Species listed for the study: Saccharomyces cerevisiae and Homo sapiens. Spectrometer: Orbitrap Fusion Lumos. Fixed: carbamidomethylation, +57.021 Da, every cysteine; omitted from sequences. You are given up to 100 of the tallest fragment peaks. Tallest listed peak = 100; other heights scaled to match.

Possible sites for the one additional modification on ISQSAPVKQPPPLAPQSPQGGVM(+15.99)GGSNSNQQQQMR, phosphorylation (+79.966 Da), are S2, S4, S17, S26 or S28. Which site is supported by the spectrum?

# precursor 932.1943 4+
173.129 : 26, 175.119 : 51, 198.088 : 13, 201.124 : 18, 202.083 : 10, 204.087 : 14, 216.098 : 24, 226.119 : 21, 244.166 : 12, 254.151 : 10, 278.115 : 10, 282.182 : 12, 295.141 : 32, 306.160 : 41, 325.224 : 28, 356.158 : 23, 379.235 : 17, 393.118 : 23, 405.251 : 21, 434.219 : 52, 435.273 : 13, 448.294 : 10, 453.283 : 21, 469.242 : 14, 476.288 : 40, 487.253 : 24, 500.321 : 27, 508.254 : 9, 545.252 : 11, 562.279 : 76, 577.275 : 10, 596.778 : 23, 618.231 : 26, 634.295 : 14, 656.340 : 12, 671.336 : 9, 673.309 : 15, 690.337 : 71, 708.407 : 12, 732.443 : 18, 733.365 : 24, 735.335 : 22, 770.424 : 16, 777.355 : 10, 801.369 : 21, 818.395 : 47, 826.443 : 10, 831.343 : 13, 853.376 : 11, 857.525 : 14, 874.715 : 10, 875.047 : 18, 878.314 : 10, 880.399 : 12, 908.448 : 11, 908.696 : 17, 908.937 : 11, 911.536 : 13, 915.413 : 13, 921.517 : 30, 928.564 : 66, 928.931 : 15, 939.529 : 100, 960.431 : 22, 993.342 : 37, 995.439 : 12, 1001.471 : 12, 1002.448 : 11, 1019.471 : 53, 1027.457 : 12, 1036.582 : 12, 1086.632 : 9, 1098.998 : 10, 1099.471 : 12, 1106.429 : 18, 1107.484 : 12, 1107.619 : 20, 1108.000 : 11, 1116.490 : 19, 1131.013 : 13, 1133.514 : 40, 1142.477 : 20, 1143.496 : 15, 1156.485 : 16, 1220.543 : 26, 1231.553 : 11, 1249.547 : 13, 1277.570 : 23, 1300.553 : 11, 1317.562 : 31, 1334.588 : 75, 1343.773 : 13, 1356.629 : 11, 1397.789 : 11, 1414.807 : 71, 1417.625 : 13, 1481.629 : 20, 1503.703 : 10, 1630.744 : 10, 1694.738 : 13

Agreement with y10+ at 1220.543, y11+ at 1277.570 and y12+ at 1334.588 is found for S17 but not for S26. Putting the modification on S17 matches y8+ at 1019.471, y9+ at 1133.514 and y12+ at 1334.588; putting it on S28 does not. The ion evidence from b5+ at 487.253, b9+ at 939.529 and b14+ at 1414.807 matches a modified S17 and not a modification on S4. The modification is on S17: ISQSAPVKQPPPLAPQS(+79.97)PQGGVM(+15.99)GGSNSNQQQQMR.

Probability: 99%
Ions assigned: {"175.119": "y1+ +R", "306.160": "y2+ +M", "434.219": "y3+ +Q", "562.279": "y4+ +Q", "690.337": "y5+ +Q", "818.395": "y6+ +Q", "1019.471": "y8+ +SN", "1133.514": "y9+ +N", "1220.543": "y10+ +S", "1277.570": "y11+ +G", "1334.588": "y12+ +G", "1481.629": "y13+ +M(+15.99)", "1694.738": "y16+ +GGV", "960.431": "y18++ +PQ", "1156.485": "y21++ +PQS(+79.97)", "201.124": "b2+ +IS", "487.253": "b5+ +QSA", "939.529": "b9+", "1036.582": "b10+ +P", "1343.773": "b13+ +PPL", "1414.807": "b14+ +A", "545.252": "y4-NH3+", "673.309": "y5-NH3+", "801.369": "y6-NH3+", "915.413": "y7-NH3+", "1002.448": "y8-NH3+", "1116.490": "y9-NH3+", "1317.562": "y12-NH3+", "1417.625": "y13-CH4SO+", "1630.744": "y16-CH4SO+", "469.242": "b5-H2O+", "921.517": "b9-H2O+", "1397.789": "b14-NH3+", "173.129": "a2+", "911.536": "a9+", "198.088": "internal SQ-H2O", "202.083": "internal SN", "216.098": "internal SQ", "226.119": "internal QP", "282.182": "internal PLA", "325.224": "internal PVK", "379.235": "internal PPLA", "393.118": "internal PQS(+79.97)", "405.251": "internal PPPL", "453.283": "internal PVKQ", "476.288": "internal PPPLA", "618.231": "internal PQS(+79.97)PQ"}